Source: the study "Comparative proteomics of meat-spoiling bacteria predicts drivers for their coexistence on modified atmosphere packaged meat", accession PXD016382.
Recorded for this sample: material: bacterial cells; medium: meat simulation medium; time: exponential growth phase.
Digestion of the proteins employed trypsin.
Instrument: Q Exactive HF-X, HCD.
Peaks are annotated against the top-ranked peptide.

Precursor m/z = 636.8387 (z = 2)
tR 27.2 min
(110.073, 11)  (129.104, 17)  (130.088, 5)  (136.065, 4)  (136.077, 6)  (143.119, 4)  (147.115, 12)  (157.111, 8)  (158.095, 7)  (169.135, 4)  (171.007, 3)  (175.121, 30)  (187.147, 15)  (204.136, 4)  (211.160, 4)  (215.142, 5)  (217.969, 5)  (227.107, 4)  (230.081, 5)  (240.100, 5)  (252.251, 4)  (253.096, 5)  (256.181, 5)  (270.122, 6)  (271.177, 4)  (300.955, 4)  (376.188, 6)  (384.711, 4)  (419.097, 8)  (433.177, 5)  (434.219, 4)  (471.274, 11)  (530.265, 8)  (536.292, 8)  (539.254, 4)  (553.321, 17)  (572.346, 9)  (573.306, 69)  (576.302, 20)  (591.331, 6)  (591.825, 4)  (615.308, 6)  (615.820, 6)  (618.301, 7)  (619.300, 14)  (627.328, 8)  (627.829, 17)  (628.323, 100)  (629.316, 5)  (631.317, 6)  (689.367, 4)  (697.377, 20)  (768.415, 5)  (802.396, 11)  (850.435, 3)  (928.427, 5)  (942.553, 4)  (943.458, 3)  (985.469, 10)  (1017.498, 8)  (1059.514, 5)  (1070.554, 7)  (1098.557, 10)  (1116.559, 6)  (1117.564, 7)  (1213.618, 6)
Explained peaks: 175.121: y1 +R; 576.302: y5; 802.396: y7 +PE; 1017.498: y9 +SQ; 1116.559: y10 +V; 256.181: b2 +RV; 471.274: b4 +SQ; 697.377: b6 +PE; 768.415: b7 +A; 384.711: b7²⁺; 985.469: b9 +C(+57.02)G; 1098.557: b10 +L; 157.111: y1-H2O; 158.095: y1-NH3; 271.177: y2-NH3; 1070.554: a10; 627.829: parent-H2O²⁺; 628.323: parent-NH3²⁺; 227.107: int PE; 1117.564: y10 isotope
Proposed peptide: RVSQPEAC(+57.02)GLR
Estimated probability: 99%
Modifications: carbamidomethylation on C8; Molecular formula: C51H89N19O17S; Calculated mass: 1271.6405 Da; Mass error: +17.6 ppm; Intensity explained: 45%; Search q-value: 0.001; Source protein: VOC family protein (CKN69_05610, A0A2R8A2C2); Protein's organism: Carnobacterium divergens; Measured neutral mass: 1271.663 Da